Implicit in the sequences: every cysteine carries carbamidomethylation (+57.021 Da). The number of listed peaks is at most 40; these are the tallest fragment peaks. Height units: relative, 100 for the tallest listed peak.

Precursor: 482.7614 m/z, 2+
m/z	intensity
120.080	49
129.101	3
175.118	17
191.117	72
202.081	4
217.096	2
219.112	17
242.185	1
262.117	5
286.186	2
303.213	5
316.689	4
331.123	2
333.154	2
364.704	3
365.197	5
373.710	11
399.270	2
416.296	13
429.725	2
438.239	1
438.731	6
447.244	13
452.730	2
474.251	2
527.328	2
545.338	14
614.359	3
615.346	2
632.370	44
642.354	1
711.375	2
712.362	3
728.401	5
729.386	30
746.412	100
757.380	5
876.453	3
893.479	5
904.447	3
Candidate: AFNSELKR
Est. probability: 99%
Theoretical neutral mass: 963.5138 Da
Share of listed intensity explained: 95%
Backbone bonds with an ion: 7 of 7
Precursor neutral mass: 963.508 Da
Order not shown by the fragments: none
Assignments: 120.080 = immonium F, 175.118 = y1, 191.117 = a2, 202.081 = internal NS, 219.112 = b2, 242.185 = internal LK, 262.117 = internal FN, 286.186 = y2-NH3, 303.213 = y2, 316.689 = y5 2+, 331.123 = internal NSE, 333.154 = b3, 364.704 = y6-H2O 2+, 365.197 = y6-NH3 2+, 373.710 = y6 2+, 399.270 = y3-NH3, 416.296 = y3, 438.239 = y7-H2O 2+, 438.731 = y7-NH3 2+, 447.244 = y7 2+, 474.251 = precursor-NH3 2+, 527.328 = y4-H2O, 545.338 = y4, 614.359 = y5-H2O, 615.346 = y5-NH3, 632.370 = y5, 728.401 = y6-H2O, 729.386 = y6-NH3, 746.412 = y6, 876.453 = y7-NH3, 893.479 = y7

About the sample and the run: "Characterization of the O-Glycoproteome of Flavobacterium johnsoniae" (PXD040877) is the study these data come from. The origin of the sample is Flavobacterium johnsoniae UW101. Sample conditions: strain: UW101; material: soluble fraction; extract: SDS-PAGE gel bands, trypsin digest. Cleavage enzyme: trypsin. The experiment used Orbitrap Fusion Lumos as its mass spectrometer.